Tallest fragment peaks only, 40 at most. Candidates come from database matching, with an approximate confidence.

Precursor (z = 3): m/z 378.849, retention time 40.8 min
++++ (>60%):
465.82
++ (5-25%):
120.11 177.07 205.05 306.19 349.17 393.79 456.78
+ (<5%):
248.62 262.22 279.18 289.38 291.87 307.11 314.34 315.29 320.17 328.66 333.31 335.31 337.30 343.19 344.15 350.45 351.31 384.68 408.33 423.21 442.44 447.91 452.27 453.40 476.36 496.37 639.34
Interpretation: GFDRYFSSR (0.99)
Formula: C51H71N15O15
Theoretical neutral mass: 1133.5254 Da
Cleavages seen: 5 of 8
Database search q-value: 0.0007
Order taken from the database: G1-F2, R4-Y5, S8-R9
Assignments: 262.22 y2, 349.17 y3, 496.37 y4, 248.62 y4²⁺, 408.33 y6²⁺, 465.82 y7²⁺, 205.05 b2, 639.34 b5, 393.79 b6²⁺, 456.78 y7-H2O²⁺, 177.07 a2, 120.11 immonium F

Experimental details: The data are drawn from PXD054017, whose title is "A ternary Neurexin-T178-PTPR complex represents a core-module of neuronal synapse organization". The study covers Mus musculus and Rattus norvegicus. The sample: material: brain membrane fraction; treatment: affinity purification with anti-GRM4; method: Orbitrap Elite, CID top10. The digestion used trypsin. Fragmentation method: CID. Fragments were measured at unit resolution, so match them within 0.5 m/z.